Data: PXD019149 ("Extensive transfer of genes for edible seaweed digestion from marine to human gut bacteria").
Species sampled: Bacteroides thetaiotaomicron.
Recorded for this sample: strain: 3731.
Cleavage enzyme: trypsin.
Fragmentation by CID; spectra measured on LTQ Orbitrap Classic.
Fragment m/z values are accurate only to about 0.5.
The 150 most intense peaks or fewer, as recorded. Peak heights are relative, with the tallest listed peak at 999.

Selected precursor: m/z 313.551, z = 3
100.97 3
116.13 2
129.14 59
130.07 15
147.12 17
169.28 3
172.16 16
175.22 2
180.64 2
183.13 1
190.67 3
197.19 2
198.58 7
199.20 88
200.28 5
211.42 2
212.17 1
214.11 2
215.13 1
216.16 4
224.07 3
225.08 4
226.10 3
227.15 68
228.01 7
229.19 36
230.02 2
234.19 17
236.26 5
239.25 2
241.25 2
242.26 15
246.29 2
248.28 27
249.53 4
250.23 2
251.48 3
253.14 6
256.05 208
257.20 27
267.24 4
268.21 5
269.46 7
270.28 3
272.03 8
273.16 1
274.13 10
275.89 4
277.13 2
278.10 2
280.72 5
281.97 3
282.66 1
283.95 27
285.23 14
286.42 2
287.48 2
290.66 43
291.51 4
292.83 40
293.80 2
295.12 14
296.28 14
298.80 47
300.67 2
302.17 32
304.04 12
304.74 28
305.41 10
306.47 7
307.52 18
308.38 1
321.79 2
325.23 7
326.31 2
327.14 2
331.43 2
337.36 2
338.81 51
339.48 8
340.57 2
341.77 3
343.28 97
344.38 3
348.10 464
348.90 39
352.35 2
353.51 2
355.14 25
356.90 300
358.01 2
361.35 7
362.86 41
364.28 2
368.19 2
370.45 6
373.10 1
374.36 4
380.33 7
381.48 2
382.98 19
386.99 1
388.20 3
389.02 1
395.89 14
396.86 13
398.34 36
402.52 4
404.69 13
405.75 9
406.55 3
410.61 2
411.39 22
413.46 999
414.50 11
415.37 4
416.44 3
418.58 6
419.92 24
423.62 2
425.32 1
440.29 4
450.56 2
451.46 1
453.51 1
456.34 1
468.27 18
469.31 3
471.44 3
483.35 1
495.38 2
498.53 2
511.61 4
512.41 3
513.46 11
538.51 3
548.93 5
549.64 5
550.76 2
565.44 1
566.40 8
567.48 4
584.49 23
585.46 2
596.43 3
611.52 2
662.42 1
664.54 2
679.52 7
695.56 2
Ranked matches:
- LLQLKPVK (firm)
Modified residues: none
Backbone bonds with an ion: 4 of 7
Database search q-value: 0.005
Measured neutral mass: 937.631 Da
Residues the ladder does not order: L4-K5, P6-K8
Peak labels: y1-H2O at 129.14; a2 at 199.20; b2 at 227.15; y2-NH3 at 229.19; y5++ at 292.83; b5++ at 298.80; y3 at 343.28; b3 at 355.14; y6++ at 356.90; y7++ at 413.46; y5 at 584.49; y5 iso1 at 585.46